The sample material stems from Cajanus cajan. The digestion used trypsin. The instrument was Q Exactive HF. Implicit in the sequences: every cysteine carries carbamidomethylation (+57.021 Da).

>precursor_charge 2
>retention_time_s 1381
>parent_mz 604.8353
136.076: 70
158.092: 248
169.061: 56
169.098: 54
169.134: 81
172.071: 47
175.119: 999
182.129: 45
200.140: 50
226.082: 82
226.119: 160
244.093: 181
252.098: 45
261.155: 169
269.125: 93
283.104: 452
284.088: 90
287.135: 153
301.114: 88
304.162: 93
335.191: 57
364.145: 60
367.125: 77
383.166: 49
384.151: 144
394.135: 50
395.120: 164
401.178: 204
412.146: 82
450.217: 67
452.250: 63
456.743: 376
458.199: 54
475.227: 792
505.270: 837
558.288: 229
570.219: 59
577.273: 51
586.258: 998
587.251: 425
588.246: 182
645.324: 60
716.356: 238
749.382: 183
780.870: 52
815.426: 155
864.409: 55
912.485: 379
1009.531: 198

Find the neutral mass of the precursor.
By the relation M = (m/z − 1.00728) × 2, M is 1207.656 Da.

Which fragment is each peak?
182.13 -> b2-18; 200.14 -> b2; 261.16 -> y2; 452.25 -> internal PPVAS; 456.74 -> y9(2+); 505.27 -> y10(2+); 558.29 -> y5; 645.32 -> y6; 716.36 -> y7; 815.43 -> y8; 912.49 -> y9; 1009.53 -> y10

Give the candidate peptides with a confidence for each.
1. KAPPVASPAENK (firm)

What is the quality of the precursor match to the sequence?
Taking 604.8353 as the calculated m/z, the error equals 0.0 ppm.

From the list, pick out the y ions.
y2, y5, y6, y7, y8, y9 and y10.

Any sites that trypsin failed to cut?
The missed-cleavage count is 1, with no cut after K1.

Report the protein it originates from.
leucine--tRNA ligase (KK1_013476, A0A151TJE3), residues 693 to 704.